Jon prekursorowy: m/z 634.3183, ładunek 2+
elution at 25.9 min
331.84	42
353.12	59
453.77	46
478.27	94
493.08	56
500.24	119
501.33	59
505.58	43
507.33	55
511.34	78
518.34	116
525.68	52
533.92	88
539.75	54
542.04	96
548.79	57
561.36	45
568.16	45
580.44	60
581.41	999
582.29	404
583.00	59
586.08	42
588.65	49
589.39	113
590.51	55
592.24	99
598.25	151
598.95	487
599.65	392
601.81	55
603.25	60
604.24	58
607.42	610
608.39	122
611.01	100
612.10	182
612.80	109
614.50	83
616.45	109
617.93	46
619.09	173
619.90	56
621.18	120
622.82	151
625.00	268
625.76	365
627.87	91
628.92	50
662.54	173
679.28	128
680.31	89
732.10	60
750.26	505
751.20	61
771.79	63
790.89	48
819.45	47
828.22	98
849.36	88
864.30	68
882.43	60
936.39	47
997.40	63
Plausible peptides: {"IAFSVASNTDSR": 0.99}
Mods: none
Formula: C53H86N16O20
Theoretical neutral mass: 1266.6204 Da
Precursor mass error: +1.3 ppm
Explained intensity: 22%
Bonds covered: 6 of 11
Fragment annotation: 478.27 = y4+ | 592.24 = y5+ | 679.28 = y6+ | 750.26 = y7+ | 849.36 = y8+ | 936.39 = y9+ | 518.34 = b5+ | 589.39 = b6+ | 500.24 = b5-H2O+ | 561.36 = a6+ | 625.76 = prec-H2O++ | 590.51 = b6+ M+1 | 751.20 = y7+ M+1

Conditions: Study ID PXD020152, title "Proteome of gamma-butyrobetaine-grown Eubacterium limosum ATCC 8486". Sample origin: Eubacterium limosum. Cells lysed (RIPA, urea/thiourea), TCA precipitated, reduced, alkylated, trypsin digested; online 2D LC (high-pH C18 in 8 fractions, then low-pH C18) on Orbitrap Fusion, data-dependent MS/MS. Peptides were generated by digestion with trypsin. For these measurements the instrument was Orbitrap Fusion. Fragment m/z values are accurate only to about 0.5.